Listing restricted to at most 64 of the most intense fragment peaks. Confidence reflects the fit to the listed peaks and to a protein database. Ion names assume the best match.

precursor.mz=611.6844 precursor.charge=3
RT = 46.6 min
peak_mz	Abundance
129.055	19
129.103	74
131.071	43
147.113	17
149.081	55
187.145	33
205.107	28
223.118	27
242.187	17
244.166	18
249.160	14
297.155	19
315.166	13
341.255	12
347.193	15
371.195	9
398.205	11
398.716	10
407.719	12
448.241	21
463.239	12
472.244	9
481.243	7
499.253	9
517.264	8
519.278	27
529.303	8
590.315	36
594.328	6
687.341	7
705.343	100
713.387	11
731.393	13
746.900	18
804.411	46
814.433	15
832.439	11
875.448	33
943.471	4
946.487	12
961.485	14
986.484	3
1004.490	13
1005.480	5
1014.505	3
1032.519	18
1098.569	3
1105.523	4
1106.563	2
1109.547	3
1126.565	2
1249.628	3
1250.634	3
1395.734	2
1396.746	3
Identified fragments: {"147.113": "y1+", "244.166": "y2+", "1098.569": "y9+", "1395.734": "y12+", "746.900": "y13++", "242.187": "b2+", "341.255": "b3+", "129.103": "y1-H2O+", "1396.746": "y12+ M+1"}
Proposed peptide: LKVPPSINQFNHTLPK (90%)
Formula: C85H137N23O22
Calculated monoisotopic mass: 1832.0309 Da
Explained intensity: 17%
Bond coverage: 6 of 15
From protein: 60S ribosomal protein L7a (PF3D7_1424400, Q8ILL2)
Position in protein: 88-103
Taxon: Plasmodium falciparum
Neutral mass: 1832.031 Da
Residues the ladder does not order: L1-K2, P5-I7, N8-L14
Another precursor seems to contribute: TLKGETTTEAVDAATAEK/3 at m/z 612.65, with y3+ 347.193, y4+ 448.241, y5+ 519.278, b5+ 529.303, y6+ 590.315, y7+ 705.343, b7+ 731.393, y8+ 804.411, b8+ 832.439, y9+ 875.448, b9+ 961.485, y10+ 1004.490, b10+ 1032.519

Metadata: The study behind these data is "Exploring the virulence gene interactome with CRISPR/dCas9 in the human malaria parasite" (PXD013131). Organism of origin: Plasmodium falciparum 3D7. Recorded for this sample: strain: 3D7. Enzyme used for proteolysis: trypsin. Fragment spectra were generated by HCD and measured on Q Exactive HF-X.